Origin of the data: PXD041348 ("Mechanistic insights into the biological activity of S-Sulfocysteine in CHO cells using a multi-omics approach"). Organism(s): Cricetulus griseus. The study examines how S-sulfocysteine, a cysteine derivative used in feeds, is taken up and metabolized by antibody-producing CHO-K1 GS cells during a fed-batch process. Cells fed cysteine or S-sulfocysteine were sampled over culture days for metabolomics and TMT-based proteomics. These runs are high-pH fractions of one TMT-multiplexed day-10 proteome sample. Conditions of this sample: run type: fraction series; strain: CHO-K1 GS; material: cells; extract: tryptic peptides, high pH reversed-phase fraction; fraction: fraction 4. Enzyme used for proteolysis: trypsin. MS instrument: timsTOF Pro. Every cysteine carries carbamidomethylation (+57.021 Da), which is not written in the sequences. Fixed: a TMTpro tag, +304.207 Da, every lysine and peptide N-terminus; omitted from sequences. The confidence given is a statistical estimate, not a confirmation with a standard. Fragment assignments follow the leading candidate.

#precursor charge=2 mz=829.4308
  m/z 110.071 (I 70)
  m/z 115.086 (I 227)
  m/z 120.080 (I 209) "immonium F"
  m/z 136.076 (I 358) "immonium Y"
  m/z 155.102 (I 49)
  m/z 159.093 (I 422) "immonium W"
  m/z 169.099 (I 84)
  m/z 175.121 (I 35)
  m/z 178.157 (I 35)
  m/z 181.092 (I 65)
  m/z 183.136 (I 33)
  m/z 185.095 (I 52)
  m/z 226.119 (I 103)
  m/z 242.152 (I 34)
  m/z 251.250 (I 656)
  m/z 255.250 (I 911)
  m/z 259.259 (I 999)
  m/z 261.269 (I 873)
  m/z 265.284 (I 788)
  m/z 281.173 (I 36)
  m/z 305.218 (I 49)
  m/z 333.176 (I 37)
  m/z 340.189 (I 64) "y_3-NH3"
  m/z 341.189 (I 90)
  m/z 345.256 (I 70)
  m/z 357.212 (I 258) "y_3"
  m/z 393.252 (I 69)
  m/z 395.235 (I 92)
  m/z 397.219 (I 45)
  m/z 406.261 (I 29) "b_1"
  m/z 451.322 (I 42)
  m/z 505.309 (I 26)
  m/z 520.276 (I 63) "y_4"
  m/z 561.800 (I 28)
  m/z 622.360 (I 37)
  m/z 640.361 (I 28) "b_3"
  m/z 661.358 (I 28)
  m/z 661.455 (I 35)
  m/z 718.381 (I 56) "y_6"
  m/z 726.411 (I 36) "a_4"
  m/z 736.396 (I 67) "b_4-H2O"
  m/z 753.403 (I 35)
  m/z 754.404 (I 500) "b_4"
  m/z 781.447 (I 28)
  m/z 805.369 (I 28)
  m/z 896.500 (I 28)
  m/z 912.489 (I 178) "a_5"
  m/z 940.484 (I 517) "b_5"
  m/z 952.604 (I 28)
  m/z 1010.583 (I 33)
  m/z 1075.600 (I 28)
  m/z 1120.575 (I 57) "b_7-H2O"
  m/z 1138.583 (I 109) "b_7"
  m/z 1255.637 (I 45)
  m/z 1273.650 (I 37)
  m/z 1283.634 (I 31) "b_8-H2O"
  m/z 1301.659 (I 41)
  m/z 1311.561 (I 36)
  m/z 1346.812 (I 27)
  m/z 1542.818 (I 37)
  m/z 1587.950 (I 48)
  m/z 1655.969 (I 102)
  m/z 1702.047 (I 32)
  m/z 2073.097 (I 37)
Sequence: TFSNWPTYPQL
Confidence in the match: very high, 99%
Chemical formula: C73[13C]7H113N15[15N]2O21 | Precursor mass error: -0.1 ppm | Bonds covered: 6 of 10 | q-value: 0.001 | Observed mass: 1656.847 Da | Specificity: one end was not made by the enzyme